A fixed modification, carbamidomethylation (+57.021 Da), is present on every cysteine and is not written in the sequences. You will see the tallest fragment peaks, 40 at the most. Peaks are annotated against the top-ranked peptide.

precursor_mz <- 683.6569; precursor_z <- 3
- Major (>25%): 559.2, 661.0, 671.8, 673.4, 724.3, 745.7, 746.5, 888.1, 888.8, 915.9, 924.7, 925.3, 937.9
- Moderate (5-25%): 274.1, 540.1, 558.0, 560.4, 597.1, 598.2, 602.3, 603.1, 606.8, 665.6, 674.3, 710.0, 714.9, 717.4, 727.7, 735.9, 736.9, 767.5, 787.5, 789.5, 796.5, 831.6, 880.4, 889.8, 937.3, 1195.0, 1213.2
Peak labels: 937.9 is b16++; 888.1 is b15++; 724.3 is b12++; 673.4 is y6; 924.7 is y15++; 796.5 is y13++; 602.3 is y5; 787.5 is y13-H2O++; 714.9 is y12++; 274.1 is y2; 674.3 is y6 M+1
Match: TVAWYDNEM(ox)SYASQLVR
Posterior probability: 0.99
Other possibilities: none close
PTMs: oxidation on M9
Elemental formula: C90H133N23O30S
Precursor error: +8.7 ppm
Matched intensity: 32%
Cleavages seen: 7 of 16
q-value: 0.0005
Species: Trichococcus patagoniensis

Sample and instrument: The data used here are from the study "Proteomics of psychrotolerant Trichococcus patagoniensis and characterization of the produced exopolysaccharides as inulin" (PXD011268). This sample is of Trichococcus patagoniensis origin. Experimental condition: strain: DSM 18806T; material: cells; treatment: growth at 0 °C; extract: French press lysate, in-gel tryptic digest; fraction: gel slice c. The proteins underwent trypsin digestion. Spectra were recorded on LTQ Orbitrap using CID fragmentation. Fragment masses are of low resolution, good to about 0.5 m/z.